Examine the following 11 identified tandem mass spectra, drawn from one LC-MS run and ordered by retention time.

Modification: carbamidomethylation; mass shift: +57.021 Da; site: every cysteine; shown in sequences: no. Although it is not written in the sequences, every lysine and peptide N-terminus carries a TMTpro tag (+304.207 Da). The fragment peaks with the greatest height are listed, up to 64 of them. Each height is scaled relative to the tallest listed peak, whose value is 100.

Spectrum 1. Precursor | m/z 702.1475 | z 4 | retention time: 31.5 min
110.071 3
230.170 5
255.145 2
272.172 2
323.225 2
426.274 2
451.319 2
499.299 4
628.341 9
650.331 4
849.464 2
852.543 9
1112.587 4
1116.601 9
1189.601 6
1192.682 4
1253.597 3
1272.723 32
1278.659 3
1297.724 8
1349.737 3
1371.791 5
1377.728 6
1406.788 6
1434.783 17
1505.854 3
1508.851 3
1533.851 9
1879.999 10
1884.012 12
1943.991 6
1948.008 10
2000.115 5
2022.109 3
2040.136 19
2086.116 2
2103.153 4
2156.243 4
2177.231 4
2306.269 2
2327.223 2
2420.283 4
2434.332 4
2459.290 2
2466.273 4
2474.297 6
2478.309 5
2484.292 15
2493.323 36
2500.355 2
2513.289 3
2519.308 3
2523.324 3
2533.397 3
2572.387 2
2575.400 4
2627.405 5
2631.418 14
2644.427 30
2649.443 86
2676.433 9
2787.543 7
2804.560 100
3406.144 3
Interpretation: ETDKTNHVPKDEAGVPR
Match confidence: 99%
Peak identities:
110.071 3 imm H
230.170 5 ?
255.145 2 y2-NH3
272.172 2 y2
323.225 2 ?
426.274 2 ?
451.319 2 ?
499.299 4 y5
628.341 9 y6
650.331 4 b3
849.464 2 ?
852.543 9 ?
1112.587 4 ?
1116.601 9 ?
1189.601 6 ?
1192.682 4 ?
1253.597 3 ?
1272.723 32 y9
1278.659 3 ?
1297.724 8 b6
1349.737 3 ?
1371.791 5 y10
1377.728 6 ?
1406.788 6 a7
1434.783 17 b7
1505.854 3 a8
1508.851 3 y11
1533.851 9 b8
1879.999 10 ?
1884.012 12 ?
1943.991 6 ?
1948.008 10 ?
2000.115 5 ?
2022.109 3 ?
2040.136 19 ?
2086.116 2 ?
2103.153 4 ?
2156.243 4 y14
2177.231 4 ?
2306.269 2 ?
2327.223 2 ?
2420.283 4 ?
2434.332 4 ?
2459.290 2 ?
2466.273 4 ?
2474.297 6 ?
2478.309 5 ?
2484.292 15 ?
2493.323 36 ?
2500.355 2 ?
2513.289 3 ?
2519.308 3 ?
2523.324 3 ?
2533.397 3 ?
2572.387 2 ?
2575.400 4 ?
2627.405 5 ?
2631.418 14 ?
2644.427 30 ?
2649.443 86 ?
2676.433 9 ?
2787.543 7 ?
2804.560 100 ?
3406.144 3 ?

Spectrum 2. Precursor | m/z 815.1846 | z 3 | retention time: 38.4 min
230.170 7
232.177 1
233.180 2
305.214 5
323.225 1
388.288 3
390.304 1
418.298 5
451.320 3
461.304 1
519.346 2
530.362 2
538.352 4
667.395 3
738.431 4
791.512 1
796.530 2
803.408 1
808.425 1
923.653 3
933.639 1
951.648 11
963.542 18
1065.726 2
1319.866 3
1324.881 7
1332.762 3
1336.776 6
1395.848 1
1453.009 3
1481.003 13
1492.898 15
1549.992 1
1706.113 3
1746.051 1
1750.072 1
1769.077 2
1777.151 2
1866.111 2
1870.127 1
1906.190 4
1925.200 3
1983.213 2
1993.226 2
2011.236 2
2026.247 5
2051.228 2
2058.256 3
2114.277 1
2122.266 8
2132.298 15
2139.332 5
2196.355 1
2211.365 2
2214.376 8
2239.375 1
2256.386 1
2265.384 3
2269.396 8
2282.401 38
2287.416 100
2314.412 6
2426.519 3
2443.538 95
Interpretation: LTKPKPQAESK
Match confidence: 99%
Peak identities:
230.170 7 ?
232.177 1 ?
233.180 2 ?
305.214 5 tag ion
323.225 1 ?
388.288 3 ?
390.304 1 a1
418.298 5 b1
451.320 3 y1
461.304 1 ?
519.346 2 b2
530.362 2 ?
538.352 4 y2
667.395 3 y3
738.431 4 y4
791.512 1 ?
796.530 2 ?
803.408 1 ?
808.425 1 ?
923.653 3 a3
933.639 1 b3-H2O
951.648 11 b3
963.542 18 y6
1065.726 2 ?
1319.866 3 ?
1324.881 7 ?
1332.762 3 ?
1336.776 6 ?
1395.848 1 y7
1453.009 3 a5
1481.003 13 b5
1492.898 15 y8
1549.992 1 ?
1706.113 3 b7
1746.051 1 ?
1750.072 1 ?
1769.077 2 ?
1777.151 2 b8
1866.111 2 ?
1870.127 1 ?
1906.190 4 b9
1925.200 3 y9
1983.213 2 ?
1993.226 2 b10
2011.236 2 ?
2026.247 5 y10
2051.228 2 ?
2058.256 3 ?
2114.277 1 ?
2122.266 8 ?
2132.298 15 ?
2139.332 5 ?
2196.355 1 ?
2211.365 2 ?
2214.376 8 ?
2239.375 1 ?
2256.386 1 ?
2265.384 3 ?
2269.396 8 ?
2282.401 38 ?
2287.416 100 ?
2314.412 6 ?
2426.519 3 ?
2443.538 95 precursor

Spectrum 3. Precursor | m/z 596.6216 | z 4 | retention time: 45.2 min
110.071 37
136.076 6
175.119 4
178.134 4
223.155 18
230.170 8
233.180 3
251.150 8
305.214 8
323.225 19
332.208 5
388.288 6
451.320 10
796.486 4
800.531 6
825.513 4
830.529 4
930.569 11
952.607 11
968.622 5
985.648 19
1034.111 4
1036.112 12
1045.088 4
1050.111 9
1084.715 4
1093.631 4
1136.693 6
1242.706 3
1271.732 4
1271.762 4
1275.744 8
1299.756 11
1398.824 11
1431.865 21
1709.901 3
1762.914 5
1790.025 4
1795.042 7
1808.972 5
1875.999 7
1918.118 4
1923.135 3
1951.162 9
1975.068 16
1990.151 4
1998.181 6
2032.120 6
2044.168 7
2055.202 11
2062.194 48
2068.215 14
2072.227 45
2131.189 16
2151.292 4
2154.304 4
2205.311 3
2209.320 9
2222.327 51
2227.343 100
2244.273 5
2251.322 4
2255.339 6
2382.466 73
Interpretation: SKQPSYVPAPLRK
Match confidence: 90%
Peak identities:
110.071 37 ?
136.076 6 imm Y
175.119 4 ?
178.134 4 ?
223.155 18 ?
230.170 8 ?
233.180 3 ?
251.150 8 ?
305.214 8 tag ion
323.225 19 ?
332.208 5 ?
388.288 6 ?
451.320 10 y1
796.486 4 ?
800.531 6 y4-NH3
825.513 4 ?
830.529 4 ?
930.569 11 ?
952.607 11 b3
968.622 5 y6-NH3
985.648 19 y6
1034.111 4 ?
1036.112 12 ?
1045.088 4 ?
1050.111 9 ?
1084.715 4 y7
1093.631 4 ?
1136.693 6 b5
1242.706 3 ?
1271.732 4 ?
1271.762 4 a6
1275.744 8 ?
1299.756 11 b6
1398.824 11 b7
1431.865 21 y10
1709.901 3 ?
1762.914 5 ?
1790.025 4 ?
1795.042 7 ?
1808.972 5 ?
1875.999 7 ?
1918.118 4 ?
1923.135 3 ?
1951.162 9 ?
1975.068 16 ?
1990.151 4 ?
1998.181 6 ?
2032.120 6 ?
2044.168 7 ?
2055.202 11 ?
2062.194 48 ?
2068.215 14 ?
2072.227 45 ?
2131.189 16 ?
2151.292 4 ?
2154.304 4 ?
2205.311 3 ?
2209.320 9 ?
2222.327 51 ?
2227.343 100 ?
2244.273 5 ?
2251.322 4 ?
2255.339 6 ?
2382.466 73 ?

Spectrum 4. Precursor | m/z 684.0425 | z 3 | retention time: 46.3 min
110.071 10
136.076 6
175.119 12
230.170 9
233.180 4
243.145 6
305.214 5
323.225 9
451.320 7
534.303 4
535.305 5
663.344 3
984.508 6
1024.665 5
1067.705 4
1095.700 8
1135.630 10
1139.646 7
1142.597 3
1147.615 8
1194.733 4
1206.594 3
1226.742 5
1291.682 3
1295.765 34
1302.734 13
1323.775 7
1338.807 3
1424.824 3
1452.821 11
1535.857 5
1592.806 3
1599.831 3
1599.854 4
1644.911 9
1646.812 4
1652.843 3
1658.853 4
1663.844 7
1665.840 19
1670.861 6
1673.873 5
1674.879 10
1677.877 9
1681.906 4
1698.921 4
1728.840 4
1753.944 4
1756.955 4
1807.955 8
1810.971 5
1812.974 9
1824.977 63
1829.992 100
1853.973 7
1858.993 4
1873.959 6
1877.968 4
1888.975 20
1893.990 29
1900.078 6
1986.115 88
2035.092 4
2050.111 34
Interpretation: TELNKEEM[Oxidation]YIR
Match confidence: 90%
Peak identities:
110.071 10 ?
136.076 6 imm Y
175.119 12 y1
230.170 9 ?
233.180 4 ?
243.145 6 ?
305.214 5 tag ion
323.225 9 ?
451.320 7 ?
534.303 4 y4-CH4SO
535.305 5 b2
663.344 3 y5-CH4SO
984.508 6 ?
1024.665 5 ?
1067.705 4 ?
1095.700 8 ?
1135.630 10 ?
1139.646 7 ?
1142.597 3 ?
1147.615 8 ?
1194.733 4 b5
1206.594 3 ?
1226.742 5 ?
1291.682 3 ?
1295.765 34 ?
1302.734 13 ?
1323.775 7 b6
1338.807 3 ?
1424.824 3 a7
1452.821 11 b7
1535.857 5 b8-CH4SO
1592.806 3 ?
1599.831 3 ?
1599.854 4 b8
1644.911 9 ?
1646.812 4 ?
1652.843 3 ?
1658.853 4 ?
1663.844 7 ?
1665.840 19 ?
1670.861 6 ?
1673.873 5 ?
1674.879 10 ?
1677.877 9 ?
1681.906 4 ?
1698.921 4 b9-CH4SO
1728.840 4 ?
1753.944 4 ?
1756.955 4 ?
1807.955 8 ?
1810.971 5 ?
1812.974 9 ?
1824.977 63 ?
1829.992 100 ?
1853.973 7 ?
1858.993 4 ?
1873.959 6 ?
1877.968 4 ?
1888.975 20 ?
1893.990 29 ?
1900.078 6 ?
1986.115 88 ?
2035.092 4 ?
2050.111 34 precursor

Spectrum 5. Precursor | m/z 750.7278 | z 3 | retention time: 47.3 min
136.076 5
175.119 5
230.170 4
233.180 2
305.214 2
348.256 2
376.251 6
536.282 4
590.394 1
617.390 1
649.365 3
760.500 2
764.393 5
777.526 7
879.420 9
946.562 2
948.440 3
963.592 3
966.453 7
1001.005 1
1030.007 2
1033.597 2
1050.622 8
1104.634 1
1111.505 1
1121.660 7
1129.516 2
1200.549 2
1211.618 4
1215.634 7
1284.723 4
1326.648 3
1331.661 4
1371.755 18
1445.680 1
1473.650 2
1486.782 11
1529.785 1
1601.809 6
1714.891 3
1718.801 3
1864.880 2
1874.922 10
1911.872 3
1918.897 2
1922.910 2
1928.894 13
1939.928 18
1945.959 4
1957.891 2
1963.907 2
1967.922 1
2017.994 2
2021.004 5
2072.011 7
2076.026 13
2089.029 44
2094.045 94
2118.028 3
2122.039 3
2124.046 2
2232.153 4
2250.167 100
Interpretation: ACLDDSYASGEGLKR
Match confidence: 99%
Peak identities:
136.076 5 imm Y
175.119 5 y1
230.170 4 ?
233.180 2 ?
305.214 2 tag ion
348.256 2 a1
376.251 6 b1
536.282 4 b2
590.394 1 y2-NH3
617.390 1 ?
649.365 3 b3
760.500 2 y4-NH3
764.393 5 b4
777.526 7 y4
879.420 9 b5
946.562 2 y6-NH3
948.440 3 b6-H2O
963.592 3 y6
966.453 7 b6
1001.005 1 ?
1030.007 2 ?
1033.597 2 y7-NH3
1050.622 8 y7
1104.634 1 y8-NH3
1111.505 1 b7-H2O
1121.660 7 y8
1129.516 2 b7
1200.549 2 b8
1211.618 4 ?
1215.634 7 ?
1284.723 4 y9
1326.648 3 ?
1331.661 4 ?
1371.755 18 y10
1445.680 1 ?
1473.650 2 b11
1486.782 11 y11
1529.785 1 ?
1601.809 6 y12
1714.891 3 y13
1718.801 3 ?
1864.880 2 ?
1874.922 10 y14
1911.872 3 ?
1918.897 2 ?
1922.910 2 ?
1928.894 13 ?
1939.928 18 ?
1945.959 4 ?
1957.891 2 ?
1963.907 2 ?
1967.922 1 ?
2017.994 2 ?
2021.004 5 ?
2072.011 7 ?
2076.026 13 ?
2089.029 44 ?
2094.045 94 ?
2118.028 3 ?
2122.039 3 ?
2124.046 2 ?
2232.153 4 ?
2250.167 100 precursor

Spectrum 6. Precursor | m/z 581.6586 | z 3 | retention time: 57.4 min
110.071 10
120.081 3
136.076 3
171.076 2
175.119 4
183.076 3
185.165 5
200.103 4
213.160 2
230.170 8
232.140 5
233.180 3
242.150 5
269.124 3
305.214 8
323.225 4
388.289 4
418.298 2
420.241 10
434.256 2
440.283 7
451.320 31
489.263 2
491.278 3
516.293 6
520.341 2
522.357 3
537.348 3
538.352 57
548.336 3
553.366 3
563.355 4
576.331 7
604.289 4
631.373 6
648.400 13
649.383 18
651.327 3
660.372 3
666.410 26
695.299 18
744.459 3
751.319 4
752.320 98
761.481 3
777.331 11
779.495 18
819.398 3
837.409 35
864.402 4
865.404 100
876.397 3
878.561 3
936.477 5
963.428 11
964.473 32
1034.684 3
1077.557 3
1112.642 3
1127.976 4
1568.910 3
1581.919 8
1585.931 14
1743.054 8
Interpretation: DCDGLVLQSK
Match confidence: 99%
Peak identities:
110.071 10 ?
120.081 3 ?
136.076 3 ?
171.076 2 ?
175.119 4 ?
183.076 3 ?
185.165 5 int(LV-CO)
200.103 4 ?
213.160 2 int(LV)
230.170 8 ?
232.140 5 ?
233.180 3 ?
242.150 5 int(LQ)
269.124 3 ?
305.214 8 tag ion
323.225 4 ?
388.289 4 ?
418.298 2 ?
420.241 10 b1
434.256 2 ?
440.283 7 ?
451.320 31 y1
489.263 2 ?
491.278 3 ?
516.293 6 ?
520.341 2 y2-H2O
522.357 3 ?
537.348 3 ?
538.352 57 y2
548.336 3 ?
553.366 3 ?
563.355 4 ?
576.331 7 ?
604.289 4 ?
631.373 6 ?
648.400 13 y3-H2O
649.383 18 y3-NH3
651.327 3 ?
660.372 3 ?
666.410 26 y3
695.299 18 b3
744.459 3 ?
751.319 4 ?
752.320 98 b4
761.481 3 y4-H2O
777.331 11 ?
779.495 18 y4
819.398 3 ?
837.409 35 a5
864.402 4 ?
865.404 100 b5
876.397 3 ?
878.561 3 y5
936.477 5 a6
963.428 11 ?
964.473 32 b6
1034.684 3 ?
1077.557 3 b7
1112.642 3 ?
1127.976 4 ?
1568.910 3 ?
1581.919 8 ?
1585.931 14 ?
1743.054 8 ?

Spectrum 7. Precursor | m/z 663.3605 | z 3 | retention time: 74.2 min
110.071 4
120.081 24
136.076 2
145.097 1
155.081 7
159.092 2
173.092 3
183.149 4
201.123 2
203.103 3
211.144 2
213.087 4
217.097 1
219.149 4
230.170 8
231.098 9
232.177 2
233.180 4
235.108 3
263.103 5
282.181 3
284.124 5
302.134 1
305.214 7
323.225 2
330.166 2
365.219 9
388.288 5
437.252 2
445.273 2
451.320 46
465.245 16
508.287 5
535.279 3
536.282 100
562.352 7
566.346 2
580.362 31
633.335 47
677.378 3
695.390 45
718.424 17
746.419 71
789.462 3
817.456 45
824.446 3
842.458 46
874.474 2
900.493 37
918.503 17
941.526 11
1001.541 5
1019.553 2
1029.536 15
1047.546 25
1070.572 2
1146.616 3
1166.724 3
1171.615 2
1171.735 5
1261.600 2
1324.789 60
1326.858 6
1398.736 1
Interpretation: CAPLATEVFDEK
Match confidence: 99%
Peak identities:
110.071 4 ?
120.081 24 imm F
136.076 2 ?
145.097 1 int(AT-CO)
155.081 7 int(AT-H2O)
159.092 2 ?
173.092 3 int(AT)
183.149 4 int(PL-CO)
201.123 2 ?
203.103 3 int(TE-CO)
211.144 2 int(PL)
213.087 4 int(TE-H2O)
217.097 1 ?
219.149 4 ?
230.170 8 ?
231.098 9 int(TE)
232.177 2 ?
233.180 4 ?
235.108 3 int(FD-CO)
263.103 5 int(FD)
282.181 3 int(APL)
284.124 5 int(ATE-H2O)
302.134 1 int(ATE)
305.214 7 tag ion
323.225 2 ?
330.166 2 int(TEV)
365.219 9 ?
388.288 5 ?
437.252 2 a1
445.273 2 ?
451.320 46 y1
465.245 16 b1
508.287 5 a2
535.279 3 ?
536.282 100 b2
562.352 7 y2-H2O
566.346 2 ?
580.362 31 y2
633.335 47 b3
677.378 3 y3-H2O
695.390 45 y3
718.424 17 a4
746.419 71 b4
789.462 3 a5
817.456 45 b5
824.446 3 y4-H2O
842.458 46 y4
874.474 2 ?
900.493 37 b6-H2O
918.503 17 b6
941.526 11 y5
1001.541 5 ?
1019.553 2 a7
1029.536 15 b7-H2O
1047.546 25 b7
1070.572 2 y6
1146.616 3 b8
1166.724 3 ?
1171.615 2 y7
1171.735 5 ?
1261.600 2 ?
1324.789 60 ?
1326.858 6 ?
1398.736 1 ?

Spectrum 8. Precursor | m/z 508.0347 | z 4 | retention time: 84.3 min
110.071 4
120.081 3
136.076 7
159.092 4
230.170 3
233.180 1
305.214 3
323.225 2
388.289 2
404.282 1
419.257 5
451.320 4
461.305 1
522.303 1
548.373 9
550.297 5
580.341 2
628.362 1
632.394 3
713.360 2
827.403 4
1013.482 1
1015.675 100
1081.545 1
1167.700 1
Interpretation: NMYNWLLQNPK
Match confidence: 99%
Peak identities:
110.071 4 ?
120.081 3 ?
136.076 7 imm Y
159.092 4 imm W
230.170 3 ?
233.180 1 ?
305.214 3 tag ion
323.225 2 ?
388.289 2 ?
404.282 1 ?
419.257 5 b1
451.320 4 y1
461.305 1 ?
522.303 1 a2
548.373 9 y2
550.297 5 b2
580.341 2 ?
628.362 1 ?
632.394 3 ?
713.360 2 b3
827.403 4 b4
1013.482 1 b5
1015.675 100 ?
1081.545 1 ?
1167.700 1 ?

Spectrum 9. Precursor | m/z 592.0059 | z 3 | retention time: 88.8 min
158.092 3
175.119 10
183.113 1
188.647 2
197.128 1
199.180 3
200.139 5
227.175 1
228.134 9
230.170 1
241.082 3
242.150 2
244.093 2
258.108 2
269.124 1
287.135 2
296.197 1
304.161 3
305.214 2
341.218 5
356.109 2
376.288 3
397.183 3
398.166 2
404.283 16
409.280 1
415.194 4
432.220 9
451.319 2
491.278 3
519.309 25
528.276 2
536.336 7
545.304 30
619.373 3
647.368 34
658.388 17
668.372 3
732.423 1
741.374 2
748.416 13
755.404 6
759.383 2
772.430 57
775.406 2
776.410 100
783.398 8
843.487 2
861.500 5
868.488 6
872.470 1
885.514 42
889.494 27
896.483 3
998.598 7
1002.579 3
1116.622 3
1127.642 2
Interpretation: VDQEIINIIQER
Match confidence: 99%
Peak identities:
158.092 3 y1-NH3
175.119 10 y1
183.113 1 ?
188.647 2 ?
197.128 1 ?
199.180 3 int(II-CO)
200.139 5 int(IN-CO)
227.175 1 int(II)
228.134 9 int(IN)
230.170 1 ?
241.082 3 ?
242.150 2 int(IQ)
244.093 2 int(DQ)
258.108 2 int(QE)
269.124 1 ?
287.135 2 y2-NH3
296.197 1 ?
304.161 3 y2
305.214 2 tag ion
341.218 5 int(IIN)
356.109 2 ?
376.288 3 a1
397.183 3 ?
398.166 2 ?
404.283 16 b1
409.280 1 ?
415.194 4 y3-NH3
432.220 9 y3
451.319 2 ?
491.278 3 ?
519.309 25 b2
528.276 2 y4-NH3
536.336 7 ?
545.304 30 y4
619.373 3 a3
647.368 34 b3
658.388 17 y5
668.372 3 ?
732.423 1 ?
741.374 2 ?
748.416 13 a4
755.404 6 y6-NH3
759.383 2 b4-NH3
772.430 57 y6
775.406 2 ?
776.410 100 b4
783.398 8 ?
843.487 2 ?
861.500 5 a5
868.488 6 y7-NH3
872.470 1 b5-NH3
885.514 42 y7
889.494 27 b5
896.483 3 ?
998.598 7 y8
1002.579 3 b6
1116.622 3 b7
1127.642 2 y9

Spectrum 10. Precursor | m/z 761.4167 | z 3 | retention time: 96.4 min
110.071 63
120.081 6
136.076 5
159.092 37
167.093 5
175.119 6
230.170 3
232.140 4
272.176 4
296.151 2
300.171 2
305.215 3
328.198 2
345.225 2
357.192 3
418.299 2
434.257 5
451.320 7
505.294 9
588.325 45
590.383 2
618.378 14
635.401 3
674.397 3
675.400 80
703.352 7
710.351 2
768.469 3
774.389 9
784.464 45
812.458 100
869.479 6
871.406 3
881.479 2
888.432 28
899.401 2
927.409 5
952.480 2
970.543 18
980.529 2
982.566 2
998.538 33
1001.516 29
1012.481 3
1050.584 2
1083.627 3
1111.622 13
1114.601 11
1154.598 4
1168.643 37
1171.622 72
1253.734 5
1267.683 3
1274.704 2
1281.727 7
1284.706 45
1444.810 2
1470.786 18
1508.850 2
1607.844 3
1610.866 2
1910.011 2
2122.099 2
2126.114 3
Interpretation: EALGHWLGLLNADGWIGR
Match confidence: 99%
Peak identities:
110.071 63 imm H
120.081 6 ?
136.076 5 ?
159.092 37 imm W
167.093 5 ?
175.119 6 y1
230.170 3 ?
232.140 4 y2
272.176 4 int(WL-CO)
296.151 2 ?
300.171 2 int(WL)
305.215 3 tag ion
328.198 2 y3-NH3
345.225 2 y3
357.192 3 int(WLG)
418.299 2 ?
434.257 5 b1
451.320 7 ?
505.294 9 b2
588.325 45 y5
590.383 2 a3
618.378 14 b3
635.401 3 ?
674.397 3 ?
675.400 80 b4
703.352 7 y6
710.351 2 ?
768.469 3 ?
774.389 9 y7
784.464 45 a5
812.458 100 b5
869.479 6 ?
871.406 3 y8-NH3
881.479 2 ?
888.432 28 y8
899.401 2 ?
927.409 5 ?
952.480 2 ?
970.543 18 a6
980.529 2 b6-H2O
982.566 2 ?
998.538 33 b6
1001.516 29 y9
1012.481 3 ?
1050.584 2 ?
1083.627 3 a7
1111.622 13 b7
1114.601 11 y10
1154.598 4 y11-NH3
1168.643 37 b8
1171.622 72 y11
1253.734 5 a9
1267.683 3 y12-NH3
1274.704 2 ?
1281.727 7 b9
1284.706 45 y12
1444.810 2 ?
1470.786 18 y13
1508.850 2 b11
1607.844 3 y14
1610.866 2 ?
1910.011 2 ?
2122.099 2 ?
2126.114 3 ?

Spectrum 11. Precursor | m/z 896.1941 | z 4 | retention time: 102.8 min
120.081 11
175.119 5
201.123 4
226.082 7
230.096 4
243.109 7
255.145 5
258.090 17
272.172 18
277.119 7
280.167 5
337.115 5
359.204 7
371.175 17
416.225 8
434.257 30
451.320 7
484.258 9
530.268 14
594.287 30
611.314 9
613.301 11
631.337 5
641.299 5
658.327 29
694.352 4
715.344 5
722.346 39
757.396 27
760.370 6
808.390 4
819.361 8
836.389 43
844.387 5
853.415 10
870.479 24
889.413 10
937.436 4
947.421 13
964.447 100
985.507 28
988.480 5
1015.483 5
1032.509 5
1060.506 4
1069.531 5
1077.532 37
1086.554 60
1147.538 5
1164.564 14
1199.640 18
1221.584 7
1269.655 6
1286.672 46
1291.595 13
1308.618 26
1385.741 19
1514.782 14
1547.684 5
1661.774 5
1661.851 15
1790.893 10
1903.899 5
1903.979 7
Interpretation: ECQNQISGSPCILEFEVSITDLVQNGSPR
Match confidence: 99%
Peak identities:
120.081 11 imm F
175.119 5 y1
201.123 4 int(IS)
226.082 7 ?
230.096 4 int(PC-CO)
243.109 7 int(QN)
255.145 5 y2-NH3
258.090 17 int(PC)
272.172 18 y2
277.119 7 int(EF)
280.167 5 ?
337.115 5 ?
359.204 7 y3
371.175 17 int(PCI)
416.225 8 y4
434.257 30 b1
451.320 7 ?
484.258 9 int(PCIL)
530.268 14 y5
594.287 30 b2
611.314 9 ?
613.301 11 int(PCILE)
631.337 5 ?
641.299 5 y6-NH3
658.327 29 y6
694.352 4 a3
715.344 5 ?
722.346 39 b3
757.396 27 y7
760.370 6 int(PCILEF)
808.390 4 a4
819.361 8 b4-NH3
836.389 43 b4
844.387 5 ?
853.415 10 ?
870.479 24 y8
889.413 10 ?
937.436 4 ?
947.421 13 b5-NH3
964.447 100 b5
985.507 28 y9
988.480 5 ?
1015.483 5 ?
1032.509 5 ?
1060.506 4 b6-NH3
1069.531 5 y10-NH3
1077.532 37 b6
1086.554 60 y10
1147.538 5 b7-NH3
1164.564 14 b7
1199.640 18 y11
1221.584 7 b8
1269.655 6 y12-NH3
1286.672 46 y12
1291.595 13 b9-NH3
1308.618 26 b9
1385.741 19 y13
1514.782 14 y14
1547.684 5 b11-H2O
1661.774 5 ?
1661.851 15 y15
1790.893 10 y16
1903.899 5 b14-NH3
1903.979 7 y17

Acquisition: The analysed material came from Rattus norvegicus. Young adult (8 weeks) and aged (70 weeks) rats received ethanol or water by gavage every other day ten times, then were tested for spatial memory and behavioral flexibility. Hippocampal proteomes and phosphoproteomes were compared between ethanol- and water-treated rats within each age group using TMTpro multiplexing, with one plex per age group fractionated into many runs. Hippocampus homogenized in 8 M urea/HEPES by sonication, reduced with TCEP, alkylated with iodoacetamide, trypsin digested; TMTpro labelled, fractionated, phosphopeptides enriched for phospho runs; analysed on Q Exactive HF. The sample: material: hippocampus; time: young adult (8 weeks old at start); tmt mix: ethanol gavage and water gavage rats; fraction: 22. The protease here was trypsin. Instrument | Q Exactive HF.